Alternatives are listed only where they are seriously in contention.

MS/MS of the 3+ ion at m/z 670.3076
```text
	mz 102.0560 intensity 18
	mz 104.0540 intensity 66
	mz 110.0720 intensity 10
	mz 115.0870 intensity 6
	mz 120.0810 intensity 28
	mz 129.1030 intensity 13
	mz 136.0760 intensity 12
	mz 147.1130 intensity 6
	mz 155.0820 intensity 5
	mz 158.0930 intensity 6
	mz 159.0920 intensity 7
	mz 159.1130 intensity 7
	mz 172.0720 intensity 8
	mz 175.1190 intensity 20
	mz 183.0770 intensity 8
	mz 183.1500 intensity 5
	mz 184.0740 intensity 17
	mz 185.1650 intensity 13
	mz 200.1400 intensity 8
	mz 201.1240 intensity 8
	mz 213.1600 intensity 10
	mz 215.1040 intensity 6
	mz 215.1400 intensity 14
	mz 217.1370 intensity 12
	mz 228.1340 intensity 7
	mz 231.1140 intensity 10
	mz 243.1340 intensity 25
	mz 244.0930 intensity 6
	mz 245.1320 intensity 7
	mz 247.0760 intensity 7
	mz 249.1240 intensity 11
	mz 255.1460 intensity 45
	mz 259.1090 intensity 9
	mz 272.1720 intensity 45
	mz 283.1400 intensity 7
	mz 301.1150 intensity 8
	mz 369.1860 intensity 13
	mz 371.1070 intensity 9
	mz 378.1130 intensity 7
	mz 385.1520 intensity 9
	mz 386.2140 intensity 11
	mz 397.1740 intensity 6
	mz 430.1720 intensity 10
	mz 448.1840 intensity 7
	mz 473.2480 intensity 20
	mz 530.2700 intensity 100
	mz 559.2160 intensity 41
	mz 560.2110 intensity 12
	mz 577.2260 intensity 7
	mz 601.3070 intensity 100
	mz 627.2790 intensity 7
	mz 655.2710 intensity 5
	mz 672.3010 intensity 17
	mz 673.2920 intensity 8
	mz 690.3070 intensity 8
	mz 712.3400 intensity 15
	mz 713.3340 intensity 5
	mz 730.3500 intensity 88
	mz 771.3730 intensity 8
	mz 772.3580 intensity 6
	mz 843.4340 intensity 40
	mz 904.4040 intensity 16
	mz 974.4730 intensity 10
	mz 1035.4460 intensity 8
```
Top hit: EFGNELVDMMLEAGSNPR
Confidence in the match: confident
Competing matches: -
Mods: none; Share of listed intensity explained: 82%; Source protein: Uncharacterized protein (NCU00571, Q7SF79); Species: Neurospora crassa; Neutral mass: 2007.901 Da; Order not shown by the fragments: E1-N4, V7-D8
Peaks accounted for: 601.3070 y6; 530.2700 y5; 730.3500 y7; 104.0540 Imm-M; 272.1720 y2; 255.1460 y2-NH3; 559.2160 b5-H2O; 843.4340 y8; 120.0810 Imm-F; 243.1340 int(EL); 175.1190 y1; 473.2480 y4; 102.0560 a1; 672.3010 b6-H2O; 904.4040 b8; 712.3400 y7-H2O; 215.1400 int(EL-CO); 185.1650 int(LV-CO); 369.1860 y3-NH3; 217.1370 int(ML-CO); 249.1240 a2; 386.2140 y3; 974.4730 y9; 213.1600 int(LV); 430.1720 b4-H2O; 259.1090 b2-H2O; 690.3070 b6; 771.3730 b7-H2O; 172.0720 int(GN); 301.1150 int(GNE); 1035.4460 b9; 448.1840 b4; 247.0760 int(DM); 245.1320 int(ML); 577.2260 b5; 378.1130 int(DMM); 244.0930 int(NE); 215.1040 int(VD); 772.3580 b7-NH3; 158.0930 y1-NH3

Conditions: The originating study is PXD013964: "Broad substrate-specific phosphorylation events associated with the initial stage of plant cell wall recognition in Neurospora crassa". Organism(s): Neurospora crassa. Sample details: strain: FGSC 2489; genotype: wild type; medium: Vogel's salts, pre-grown on 2% sucrose; treatment: cellobiose; dose: 0.5%; time: 2 minute. Proteins were subjected to digestion with trypsin. The spectra were recorded on Q Exactive.